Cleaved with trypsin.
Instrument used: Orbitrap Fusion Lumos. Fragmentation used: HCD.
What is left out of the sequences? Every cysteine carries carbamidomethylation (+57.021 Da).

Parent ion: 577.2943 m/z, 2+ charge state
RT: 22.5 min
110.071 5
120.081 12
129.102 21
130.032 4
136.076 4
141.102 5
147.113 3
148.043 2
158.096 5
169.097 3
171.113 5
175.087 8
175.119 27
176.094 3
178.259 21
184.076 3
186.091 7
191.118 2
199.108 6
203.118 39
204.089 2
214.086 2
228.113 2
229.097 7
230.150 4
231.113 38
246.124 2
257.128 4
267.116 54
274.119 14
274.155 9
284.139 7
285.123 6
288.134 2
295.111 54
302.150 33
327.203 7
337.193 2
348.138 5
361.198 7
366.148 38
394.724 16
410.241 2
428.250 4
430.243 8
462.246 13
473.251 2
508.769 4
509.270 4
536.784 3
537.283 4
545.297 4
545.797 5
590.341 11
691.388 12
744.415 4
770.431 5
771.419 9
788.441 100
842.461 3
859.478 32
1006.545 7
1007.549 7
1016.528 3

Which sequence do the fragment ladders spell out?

In neutral form, the 2+ precursor at m/z 577.2943 has a mass of 1152.574 Da.

Reading from the C-terminal end, the y series starts at water plus a proton (19.018):
y1 175.119: +156.101 = R
y2 361.198: +186.079 = W
y3 462.246: +101.048 = T
y4 590.341: +128.095 = K
y5 691.388: +101.047 = T
y6 788.441: +97.053 = P
y7 859.478: +71.037 = A
y8 1006.545: +147.067 = F
Last y ion to MH+: 147.04 = M(+15.99)

b series, reading in from the N-terminus, initial value a proton (1.007):
b2 295.111: +294.104 = perhaps F + M(+15.99), or M + Y (order unknown)
b3 366.148: +71.037 = A

This spectrum was matched to M(ox)FAPTKTWR, which has a computed mass of 1152.575 Da.

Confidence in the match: 0.99
Fragment ions: 120.081: immonium F, 141.102: int(AP-28), 169.097: int(AP), 171.113: int(PT-28), 175.119: y_1, 199.108: int(PT), 230.150: int(TK), 231.113: b_2-64, 267.116: a_2, 288.134: int(TW), 295.111: b_2, 302.150: b_3-64, 327.203: int(PTK), 337.193: y_5-18(2+), 348.138: b_3-18, 361.198: y_2, 366.148: b_3, 394.724: y_6(2+), 428.250: int(PTKT), 430.243: y_7(2+), 462.246: y_3, 545.297: p-64(2+), 590.341: y_4, 691.388: y_5, 770.431: y_6-18, 771.419: y_6-17, 788.441: y_6, 859.478: y_7, 1006.545: y_8, 1007.549: y_8 M+1